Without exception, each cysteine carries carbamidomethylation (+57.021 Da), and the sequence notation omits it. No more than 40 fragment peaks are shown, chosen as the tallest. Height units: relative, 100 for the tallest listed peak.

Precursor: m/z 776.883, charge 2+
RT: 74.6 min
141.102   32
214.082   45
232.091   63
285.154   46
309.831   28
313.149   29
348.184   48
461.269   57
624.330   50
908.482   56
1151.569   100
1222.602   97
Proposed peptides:
#1 SGSVANEANVYLNSK - 99%
Modifications: none | Bond coverage: 7 of 14 | Termini: one end was not made by the enzyme
Annotated peaks:
214.082,b(3)-H2O
232.091,b(3)
285.154,internal-VAN
313.149,b(4)-H2O
348.184,y(3)
461.269,y(4)
624.330,y(5)
908.482,y(8)
1151.569,y(10)
1222.602,y(11)

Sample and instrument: The protein sample was treated with trypsin for digestion. Mass spectrometer used: Q Exactive Plus.